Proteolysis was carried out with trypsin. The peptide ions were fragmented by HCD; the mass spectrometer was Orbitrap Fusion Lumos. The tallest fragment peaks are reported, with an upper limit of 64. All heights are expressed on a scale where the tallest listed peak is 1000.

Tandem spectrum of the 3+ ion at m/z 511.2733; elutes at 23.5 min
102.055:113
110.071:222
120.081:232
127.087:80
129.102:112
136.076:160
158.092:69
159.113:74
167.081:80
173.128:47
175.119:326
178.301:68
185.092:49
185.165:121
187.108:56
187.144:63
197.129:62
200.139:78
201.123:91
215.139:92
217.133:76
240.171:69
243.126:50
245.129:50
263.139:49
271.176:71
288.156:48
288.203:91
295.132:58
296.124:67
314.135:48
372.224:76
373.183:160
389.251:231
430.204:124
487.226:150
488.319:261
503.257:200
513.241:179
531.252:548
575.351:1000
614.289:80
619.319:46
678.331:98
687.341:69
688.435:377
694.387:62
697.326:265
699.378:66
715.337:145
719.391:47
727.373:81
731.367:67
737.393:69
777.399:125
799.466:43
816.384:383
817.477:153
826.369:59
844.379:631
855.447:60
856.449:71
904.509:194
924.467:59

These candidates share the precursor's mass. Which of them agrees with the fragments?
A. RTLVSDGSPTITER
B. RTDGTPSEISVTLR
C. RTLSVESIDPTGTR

B

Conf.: high
What each peak is: 102.055 [Imm-E], 158.092 [y1-NH3], 159.113 [internal-SV-CO], 167.081 [internal-PS-H2O], 173.128 [internal-IS-CO], 175.119 [y1], 185.092 [internal-PS], 187.108 [internal-SV], 187.144 [internal-TL-CO], 197.129 [internal-TL-H2O], 201.123 [internal-IS], 215.139 [internal-TL], 271.176 [y2-NH3], 288.156 [internal-SVT], 288.203 [y2], 296.124 [internal-PSE-H2O], 314.135 [internal-PSE], 372.224 [y3-NH3], 373.183 [b3], 389.251 [y3], 430.204 [b4], 488.319 [y4], 503.257 [a5], 513.241 [b5-H2O], 531.252 [b5], 575.351 [y5], 687.341 [a7], 688.435 [y6], 697.326 [b7-H2O], 715.337 [b7], 799.466 [y7-H2O], 816.384 [a8], 817.477 [y7], 826.369 [b8-H2O], 844.379 [b8], 904.509 [y8]